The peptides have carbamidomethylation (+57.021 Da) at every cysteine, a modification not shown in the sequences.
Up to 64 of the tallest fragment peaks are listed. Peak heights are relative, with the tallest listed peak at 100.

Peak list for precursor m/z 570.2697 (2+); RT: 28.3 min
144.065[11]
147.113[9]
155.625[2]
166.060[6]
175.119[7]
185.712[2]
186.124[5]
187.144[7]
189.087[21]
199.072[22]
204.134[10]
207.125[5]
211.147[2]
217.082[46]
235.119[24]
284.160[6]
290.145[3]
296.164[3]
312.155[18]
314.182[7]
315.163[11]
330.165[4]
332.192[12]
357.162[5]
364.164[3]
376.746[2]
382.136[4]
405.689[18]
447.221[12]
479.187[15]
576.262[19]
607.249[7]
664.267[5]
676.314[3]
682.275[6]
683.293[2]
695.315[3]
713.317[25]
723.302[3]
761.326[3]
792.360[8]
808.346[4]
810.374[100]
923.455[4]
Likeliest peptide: DTLPHEDQGK - very high
Modifications: none | Formula: C47H74N14O19 | Error: -0.5 ppm | Intensity explained: 86% | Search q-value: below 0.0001 | Precursor neutral mass: 1138.525 Da
Fragment assignments:
147.113,y1
186.124,y2-H2O
189.087,a2
199.072,b2-H2O
204.134,y2
207.125,internal PH-CO
217.082,b2
235.119,internal PH
312.155,b3-H2O
314.182,y3-H2O
315.163,y3-NH3
330.165,b3
332.192,y3
357.162,y6++
364.164,internal PHE
382.136,internal HED
405.689,y7++
447.221,y4
479.187,internal PHED
576.262,y5
607.249,internal PHEDQ
664.267,internal PHEDQG
695.315,y6-H2O
713.317,y6
792.360,y7-H2O
808.346,b7
810.374,y7
923.455,y8

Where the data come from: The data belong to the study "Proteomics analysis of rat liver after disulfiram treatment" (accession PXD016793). Sample origin: Rattus norvegicus. Sample conditions: strain: Sprague-Dawley; material: liver; treatment: disulfiram; dose: 100 mg/kg body weight; medium: standard diet; time: 12 weeks. Peptides were generated by digestion with trypsin. Measured on Q Exactive (HCD).